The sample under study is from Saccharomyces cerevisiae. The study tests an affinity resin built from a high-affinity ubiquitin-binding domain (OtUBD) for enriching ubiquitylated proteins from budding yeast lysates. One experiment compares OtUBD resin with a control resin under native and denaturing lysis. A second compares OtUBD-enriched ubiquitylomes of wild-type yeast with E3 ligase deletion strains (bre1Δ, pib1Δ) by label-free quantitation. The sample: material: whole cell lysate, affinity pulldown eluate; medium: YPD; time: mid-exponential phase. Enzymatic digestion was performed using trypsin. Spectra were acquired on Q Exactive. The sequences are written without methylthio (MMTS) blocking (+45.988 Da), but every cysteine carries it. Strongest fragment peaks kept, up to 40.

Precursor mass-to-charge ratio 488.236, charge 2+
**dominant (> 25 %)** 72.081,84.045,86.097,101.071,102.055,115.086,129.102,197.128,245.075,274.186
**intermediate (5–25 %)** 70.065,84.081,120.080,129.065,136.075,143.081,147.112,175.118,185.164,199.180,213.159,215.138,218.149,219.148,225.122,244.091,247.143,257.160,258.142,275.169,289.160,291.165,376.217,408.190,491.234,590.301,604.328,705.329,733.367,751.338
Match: AAQDVW(ox)NR [0.90]
Elemental formula: C41H62N14O14; Explained intensity: 28%; Bond coverage: 6 of 7; Species: Saccharomyces cerevisiae; Measured neutral mass: 974.457 Da; Order not shown by the fragments: none
Annotated peaks:
175.12,y1
289.16,y2
491.23,y3
590.30,y4
705.33,y5
143.08,b2
408.19,y6-H2O²⁺
115.09,a2
72.08,imm V
84.05,imm Q-NH3
101.07,imm Q